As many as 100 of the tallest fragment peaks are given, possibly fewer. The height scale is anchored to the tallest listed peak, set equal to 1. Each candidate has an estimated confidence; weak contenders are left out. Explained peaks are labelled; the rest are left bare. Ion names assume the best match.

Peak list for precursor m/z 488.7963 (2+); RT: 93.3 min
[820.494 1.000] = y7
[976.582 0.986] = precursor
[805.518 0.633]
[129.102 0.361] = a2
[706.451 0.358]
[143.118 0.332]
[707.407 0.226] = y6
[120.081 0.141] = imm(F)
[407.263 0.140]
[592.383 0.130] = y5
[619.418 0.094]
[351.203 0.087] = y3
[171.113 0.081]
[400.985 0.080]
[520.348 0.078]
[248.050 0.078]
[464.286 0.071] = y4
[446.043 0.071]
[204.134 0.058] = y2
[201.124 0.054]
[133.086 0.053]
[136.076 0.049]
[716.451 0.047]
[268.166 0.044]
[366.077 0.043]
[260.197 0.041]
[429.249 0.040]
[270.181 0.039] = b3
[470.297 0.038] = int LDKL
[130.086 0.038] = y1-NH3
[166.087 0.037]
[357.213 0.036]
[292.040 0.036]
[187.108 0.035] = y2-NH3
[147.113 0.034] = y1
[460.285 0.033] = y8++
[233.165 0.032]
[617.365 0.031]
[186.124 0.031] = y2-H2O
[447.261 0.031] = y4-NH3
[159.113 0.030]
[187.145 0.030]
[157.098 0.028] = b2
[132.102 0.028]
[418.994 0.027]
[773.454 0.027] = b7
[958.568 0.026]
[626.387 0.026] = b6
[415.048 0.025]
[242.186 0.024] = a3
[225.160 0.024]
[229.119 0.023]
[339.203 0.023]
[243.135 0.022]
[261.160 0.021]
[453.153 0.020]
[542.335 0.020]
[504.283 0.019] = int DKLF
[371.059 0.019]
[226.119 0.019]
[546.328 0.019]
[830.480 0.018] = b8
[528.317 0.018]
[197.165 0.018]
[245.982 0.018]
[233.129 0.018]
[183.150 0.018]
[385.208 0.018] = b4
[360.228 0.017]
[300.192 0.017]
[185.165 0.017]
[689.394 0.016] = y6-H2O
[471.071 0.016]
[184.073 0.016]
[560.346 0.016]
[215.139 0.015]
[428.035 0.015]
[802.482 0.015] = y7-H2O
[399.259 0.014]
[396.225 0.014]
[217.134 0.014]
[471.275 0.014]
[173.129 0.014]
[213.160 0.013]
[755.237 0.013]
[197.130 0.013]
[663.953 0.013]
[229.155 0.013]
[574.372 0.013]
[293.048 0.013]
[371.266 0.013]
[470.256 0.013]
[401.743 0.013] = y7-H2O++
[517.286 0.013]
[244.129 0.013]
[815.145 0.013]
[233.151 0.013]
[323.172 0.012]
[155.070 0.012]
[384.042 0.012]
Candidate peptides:
1. GVLDKLFGK: very high
Monoisotopic mass: 975.5753 Da; Precursor mass error: +2.8 ppm; Matched intensity: 51%; Cleavages seen: 8 of 8; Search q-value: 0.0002; Protein: Anoctamin-8 (ANO8, Q9HCE9); Protein's organism: Homo sapiens; Precursor neutral mass: 975.578 Da
Apparently also in the isolation window: AVVSVIFLK [z=2] - 171.113: b2; 260.197: y2; 357.213: b4; 407.263: y3; 520.348: y4; 619.418: y5; 706.451: y6; 805.518: y7

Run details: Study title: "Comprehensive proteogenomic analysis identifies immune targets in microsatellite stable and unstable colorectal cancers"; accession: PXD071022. Material from Homo sapiens was analysed. Sample details: material: primary tumor tissue (colon); clinical group: gastrointestinal stromal tumor; extract: HLA class I peptides (W6/32 immunoprecipitation). Digestion: none; peptides measured without protease treatment. Spectra from Orbitrap Ascend.